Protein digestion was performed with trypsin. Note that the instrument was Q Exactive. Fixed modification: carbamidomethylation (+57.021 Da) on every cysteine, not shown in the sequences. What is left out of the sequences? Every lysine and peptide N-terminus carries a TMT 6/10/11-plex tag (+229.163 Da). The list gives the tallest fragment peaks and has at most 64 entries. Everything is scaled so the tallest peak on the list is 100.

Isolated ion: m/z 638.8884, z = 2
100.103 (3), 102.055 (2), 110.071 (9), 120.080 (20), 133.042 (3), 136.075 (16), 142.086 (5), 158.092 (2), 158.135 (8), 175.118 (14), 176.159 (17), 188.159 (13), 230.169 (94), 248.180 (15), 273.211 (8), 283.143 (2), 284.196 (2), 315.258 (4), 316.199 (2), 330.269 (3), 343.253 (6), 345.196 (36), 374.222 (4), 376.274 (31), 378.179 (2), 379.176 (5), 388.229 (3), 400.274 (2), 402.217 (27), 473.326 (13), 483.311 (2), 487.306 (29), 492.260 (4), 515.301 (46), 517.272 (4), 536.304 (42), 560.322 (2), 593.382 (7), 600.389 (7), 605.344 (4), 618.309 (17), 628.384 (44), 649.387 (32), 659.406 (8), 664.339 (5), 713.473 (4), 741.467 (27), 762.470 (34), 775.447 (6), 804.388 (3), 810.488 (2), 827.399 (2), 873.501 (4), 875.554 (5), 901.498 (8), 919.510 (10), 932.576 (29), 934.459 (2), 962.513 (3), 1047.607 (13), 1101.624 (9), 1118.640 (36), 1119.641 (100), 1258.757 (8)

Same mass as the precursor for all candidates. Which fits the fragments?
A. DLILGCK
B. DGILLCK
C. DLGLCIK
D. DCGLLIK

B, DGILLCK.

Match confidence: very strong
Fragment matches: 133.042 (immonium C(cam)) | 230.169 (intact tag) | 284.196 (internal-GIL) | 345.196 (b1) | 374.222 (a2) | 376.274 (y1) | 402.217 (b2) | 487.306 (a3) | 515.301 (b3) | 536.304 (y2) | 600.389 (a4) | 628.384 (b4) | 649.387 (y3) | 713.473 (a5) | 741.467 (b5) | 762.470 (y4) | 873.501 (a6) | 875.554 (y5) | 901.498 (b6) | 932.576 (y6)